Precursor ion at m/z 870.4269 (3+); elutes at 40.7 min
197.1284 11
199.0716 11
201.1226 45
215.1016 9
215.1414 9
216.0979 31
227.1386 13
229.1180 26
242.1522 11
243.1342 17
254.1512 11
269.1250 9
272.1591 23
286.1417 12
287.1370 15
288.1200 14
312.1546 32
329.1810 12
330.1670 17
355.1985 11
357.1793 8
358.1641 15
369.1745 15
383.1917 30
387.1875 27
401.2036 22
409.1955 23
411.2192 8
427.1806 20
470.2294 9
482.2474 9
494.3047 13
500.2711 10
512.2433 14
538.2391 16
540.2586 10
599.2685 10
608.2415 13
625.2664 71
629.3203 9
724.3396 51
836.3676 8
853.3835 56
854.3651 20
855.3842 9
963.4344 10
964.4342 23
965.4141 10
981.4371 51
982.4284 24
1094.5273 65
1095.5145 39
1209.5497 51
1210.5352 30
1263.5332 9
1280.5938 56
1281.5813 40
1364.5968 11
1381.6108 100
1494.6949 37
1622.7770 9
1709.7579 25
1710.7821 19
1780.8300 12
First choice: TAVDLESLASQLTADLQEVSED(-h2o)HR
Match probability: 0.80
Other candidates: another sequence or form (prob. 0.20)
Observed mass: 2608.259 Da
Fragment assignments: y(12) at 1381.6108; y(5) at 625.2664; y(9) at 1094.5273; y(11) at 1280.5938; y(7) at 853.3835; y(6) at 724.3396; y(8) at 981.4371; y(10) at 1209.5497; int. SL at 201.1226; y(13) at 1494.6949; int. LES-H2O at 312.1546; int. SQ at 216.0979; b(4) at 387.1875; int. DL at 229.1180; y(3) at 409.1955; b(3) at 272.1591; int. ESLA at 401.2036; int. LES at 330.1670; int. LE at 243.1342; y(4) at 538.2391; int. ASQ at 287.1370; b(4)-H2O at 369.1745; int. DLE at 358.1641; int. TAD at 288.1200; y(5)-NH3 at 608.2415; y(16) at 1780.8300; int. SQL at 329.1810; int. AVD at 286.1417; int. QL at 242.1522; y(12)-NH3 at 1364.5968; b(3)-H2O at 254.1512; y(8)-H2O at 963.4344; b(5) at 500.2711; int. VD at 215.1016; int. ASQ-H2O at 269.1250; b(6) at 629.3203; y(14) at 1622.7770; int. DLQ at 357.1793; y(7)-NH3 at 836.3676

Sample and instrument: The origin of the sample is Mus musculus. Sample conditions: strain: C57BL/6J; material: retina; extract: global proteome (no glycan enrichment). Enzyme used for proteolysis: trypsin. Spectra were recorded on LTQ Orbitrap Velos using HCD fragmentation.